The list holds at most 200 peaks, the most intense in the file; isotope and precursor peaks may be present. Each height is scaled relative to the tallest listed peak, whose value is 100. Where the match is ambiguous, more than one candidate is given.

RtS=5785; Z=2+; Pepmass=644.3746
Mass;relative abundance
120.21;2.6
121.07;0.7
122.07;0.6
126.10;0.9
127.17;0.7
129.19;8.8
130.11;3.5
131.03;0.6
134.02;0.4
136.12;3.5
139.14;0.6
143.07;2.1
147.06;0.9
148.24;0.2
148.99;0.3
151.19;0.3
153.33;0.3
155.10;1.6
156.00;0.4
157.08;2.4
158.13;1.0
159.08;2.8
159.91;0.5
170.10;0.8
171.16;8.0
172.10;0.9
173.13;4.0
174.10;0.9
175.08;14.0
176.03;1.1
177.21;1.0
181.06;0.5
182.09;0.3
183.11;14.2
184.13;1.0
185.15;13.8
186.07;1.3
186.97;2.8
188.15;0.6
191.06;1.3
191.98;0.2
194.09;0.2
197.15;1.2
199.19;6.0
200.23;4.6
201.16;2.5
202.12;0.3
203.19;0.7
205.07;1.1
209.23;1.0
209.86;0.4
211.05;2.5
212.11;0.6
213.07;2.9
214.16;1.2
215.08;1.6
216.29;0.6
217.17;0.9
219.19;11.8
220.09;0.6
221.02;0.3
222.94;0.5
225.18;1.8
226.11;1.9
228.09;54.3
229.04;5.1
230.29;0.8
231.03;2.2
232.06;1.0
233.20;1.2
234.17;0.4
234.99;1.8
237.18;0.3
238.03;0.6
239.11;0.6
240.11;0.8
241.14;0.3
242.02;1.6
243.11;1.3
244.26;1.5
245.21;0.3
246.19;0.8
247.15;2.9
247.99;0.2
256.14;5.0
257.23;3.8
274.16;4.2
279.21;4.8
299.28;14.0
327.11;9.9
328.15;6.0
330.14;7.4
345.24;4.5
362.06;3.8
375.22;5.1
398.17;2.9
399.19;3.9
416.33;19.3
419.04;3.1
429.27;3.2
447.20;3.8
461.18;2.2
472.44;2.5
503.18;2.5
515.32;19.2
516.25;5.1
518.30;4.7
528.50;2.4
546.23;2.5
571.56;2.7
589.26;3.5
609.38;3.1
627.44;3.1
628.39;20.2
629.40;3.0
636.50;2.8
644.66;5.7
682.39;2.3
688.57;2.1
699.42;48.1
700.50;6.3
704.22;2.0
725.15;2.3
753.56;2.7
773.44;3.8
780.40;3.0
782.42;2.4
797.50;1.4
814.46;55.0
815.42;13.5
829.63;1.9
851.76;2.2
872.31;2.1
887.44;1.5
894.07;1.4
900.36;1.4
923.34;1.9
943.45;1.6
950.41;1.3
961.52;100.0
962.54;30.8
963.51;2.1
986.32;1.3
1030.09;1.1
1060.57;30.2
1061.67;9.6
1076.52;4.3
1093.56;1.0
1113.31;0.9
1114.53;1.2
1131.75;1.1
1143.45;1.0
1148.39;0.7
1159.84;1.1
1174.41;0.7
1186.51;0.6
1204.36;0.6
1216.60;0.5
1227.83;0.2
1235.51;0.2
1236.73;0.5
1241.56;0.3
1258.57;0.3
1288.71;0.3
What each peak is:
175.08 → y1 +R
274.16 → y2 +V
345.24 → y3 +A
416.33 → y4 +A
515.32 → y5 +V
628.39 → y6 +L
699.42 → y7 +A
814.46 → y8 +D
961.52 → y9 +F
1060.57 → y10 +V
129.19 → b2 +AG
228.09 → b3 +V
327.11 → b4 +V
589.26 → b6 +FD
773.44 → b8 +AL
157.08 → y1-H2O
256.14 → y2-H2O
682.39 → y7-NH3
299.28 → a4
516.25 → y5 M+1
629.40 → y6 M+1
700.50 → y7 M+1
815.42 → y8 M+1
962.54 → y9 M+1
1061.67 → y10 M+1
Likeliest peptide: AGVVFDALVAAVR
Assignment confidence: very high, 99%
Elemental formula: C59H98N16O16
Share of listed intensity explained: 63%
Backbone bonds with an ion: 11 of 12
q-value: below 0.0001
From protein: Aminomethyltransferase (gcvT, I7GD70)
Neutral mass: 1286.735 Da

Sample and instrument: Sample from Mycolicibacterium smegmatis. Conditions of this sample: material: whole cells; medium: Middlebrook 7H9; time: mid-exponential phase (OD600 0.8); genotype: nagA deletion mutant. Cleavage enzyme: trypsin. The instrument in this experiment was Orbitrap Fusion. Expect fragment mass errors of up to 0.5 m/z.